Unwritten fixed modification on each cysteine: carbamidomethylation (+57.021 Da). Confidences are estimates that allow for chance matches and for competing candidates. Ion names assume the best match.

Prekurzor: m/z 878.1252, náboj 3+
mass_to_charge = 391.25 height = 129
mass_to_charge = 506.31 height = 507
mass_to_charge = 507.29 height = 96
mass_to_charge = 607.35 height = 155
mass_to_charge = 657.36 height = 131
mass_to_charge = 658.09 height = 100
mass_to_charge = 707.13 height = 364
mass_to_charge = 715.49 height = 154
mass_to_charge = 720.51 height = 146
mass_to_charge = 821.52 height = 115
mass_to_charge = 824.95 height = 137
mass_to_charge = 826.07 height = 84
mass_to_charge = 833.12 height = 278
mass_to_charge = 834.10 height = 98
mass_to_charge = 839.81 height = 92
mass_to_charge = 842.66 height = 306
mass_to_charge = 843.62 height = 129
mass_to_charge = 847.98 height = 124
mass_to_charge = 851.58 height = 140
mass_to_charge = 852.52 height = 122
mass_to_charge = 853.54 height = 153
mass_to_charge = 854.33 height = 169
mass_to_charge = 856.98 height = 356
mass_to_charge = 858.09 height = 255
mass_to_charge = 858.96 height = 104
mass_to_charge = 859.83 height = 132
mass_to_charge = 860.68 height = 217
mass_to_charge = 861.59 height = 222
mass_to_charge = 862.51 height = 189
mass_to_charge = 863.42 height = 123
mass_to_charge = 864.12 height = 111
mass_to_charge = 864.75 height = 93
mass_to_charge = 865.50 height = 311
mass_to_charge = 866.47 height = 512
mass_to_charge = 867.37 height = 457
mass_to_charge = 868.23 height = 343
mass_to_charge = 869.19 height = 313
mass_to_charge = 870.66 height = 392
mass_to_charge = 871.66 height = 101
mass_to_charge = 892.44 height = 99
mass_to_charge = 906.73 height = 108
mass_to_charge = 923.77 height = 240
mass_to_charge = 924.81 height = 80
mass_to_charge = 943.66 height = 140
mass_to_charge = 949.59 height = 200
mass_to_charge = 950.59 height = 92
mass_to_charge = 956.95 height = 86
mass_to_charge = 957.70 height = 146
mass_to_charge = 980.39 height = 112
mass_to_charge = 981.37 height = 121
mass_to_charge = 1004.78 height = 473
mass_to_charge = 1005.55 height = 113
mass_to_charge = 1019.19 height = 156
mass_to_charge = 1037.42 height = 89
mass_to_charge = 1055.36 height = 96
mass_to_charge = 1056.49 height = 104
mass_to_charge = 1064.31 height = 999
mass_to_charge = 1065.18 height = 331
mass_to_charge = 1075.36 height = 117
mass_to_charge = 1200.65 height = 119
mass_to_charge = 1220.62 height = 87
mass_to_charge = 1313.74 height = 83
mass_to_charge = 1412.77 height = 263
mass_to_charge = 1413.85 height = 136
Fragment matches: y3 = 391.25, y4 = 506.31, y5 = 607.35, y6 = 720.51, y7 = 821.52, y8 = 892.44, y9 = 949.59, y12 = 1220.62, y17^2+ = 923.77, y23^3+ = 824.95, b10 = 1200.65, b11 = 1313.74, b11^2+ = 657.36, b12 = 1412.77, b12^2+ = 707.13, b15^2+ = 842.66, b17^2+ = 906.73, b18^2+ = 956.95, b20^2+ = 1064.31, b19-18^2+ = 1004.78, y4 isotope = 507.29, y9 isotope = 950.59, b12 isotope = 1413.85
Leading candidate: CIVVEEGK[+43.0058]EILVGDVGATITDPFK, probability 0.30; alternatively [+43.0058]-CIVVEEGKEILVGDVGATITDPFK, probability 0.05
The fragments leave the site open.
Observed mass: 2631.354 Da

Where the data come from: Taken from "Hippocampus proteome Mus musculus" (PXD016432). Sample source (organism): Mus musculus. The peptides come from proteins digested with trypsin. Instrument and fragmentation method: Orbitrap Fusion ETD, CID. The fragment scans are low resolution (about ±0.5 m/z).